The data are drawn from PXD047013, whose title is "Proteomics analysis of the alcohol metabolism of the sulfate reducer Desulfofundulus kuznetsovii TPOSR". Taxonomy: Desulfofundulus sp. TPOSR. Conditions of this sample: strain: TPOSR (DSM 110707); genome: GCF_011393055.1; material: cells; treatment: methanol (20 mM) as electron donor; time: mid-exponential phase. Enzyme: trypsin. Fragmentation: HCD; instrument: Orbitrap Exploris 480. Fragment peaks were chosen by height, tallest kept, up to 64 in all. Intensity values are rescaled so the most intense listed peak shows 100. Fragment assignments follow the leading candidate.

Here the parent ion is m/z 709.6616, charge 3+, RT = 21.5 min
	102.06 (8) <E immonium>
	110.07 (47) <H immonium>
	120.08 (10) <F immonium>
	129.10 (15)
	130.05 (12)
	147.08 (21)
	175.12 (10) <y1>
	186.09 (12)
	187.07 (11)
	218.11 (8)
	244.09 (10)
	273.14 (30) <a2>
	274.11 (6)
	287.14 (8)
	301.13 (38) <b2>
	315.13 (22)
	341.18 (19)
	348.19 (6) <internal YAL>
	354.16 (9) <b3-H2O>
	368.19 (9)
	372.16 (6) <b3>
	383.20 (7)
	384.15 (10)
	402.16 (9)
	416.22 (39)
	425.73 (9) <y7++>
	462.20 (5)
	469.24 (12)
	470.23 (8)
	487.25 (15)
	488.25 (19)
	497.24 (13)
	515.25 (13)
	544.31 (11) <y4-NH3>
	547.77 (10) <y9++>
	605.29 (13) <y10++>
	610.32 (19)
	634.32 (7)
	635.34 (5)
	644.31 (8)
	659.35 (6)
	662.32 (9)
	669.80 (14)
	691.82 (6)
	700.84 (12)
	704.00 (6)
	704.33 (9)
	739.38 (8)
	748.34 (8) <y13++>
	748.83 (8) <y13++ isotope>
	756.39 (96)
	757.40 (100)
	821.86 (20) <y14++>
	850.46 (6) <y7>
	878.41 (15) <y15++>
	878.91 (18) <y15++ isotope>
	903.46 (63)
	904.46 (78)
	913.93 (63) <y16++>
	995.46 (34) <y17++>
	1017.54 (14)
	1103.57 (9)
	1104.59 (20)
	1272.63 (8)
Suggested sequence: HYALFNGDDEDSTTMVRR
Reliability: 0.99
PTMs: none
Chemical formula: C89H135N27O32S
Bonds covered: 9 of 17
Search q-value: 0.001
Specificity: one end was not made by the enzyme
Residues whose order the peaks leave open: N6-D8, E10-D11, S12-R17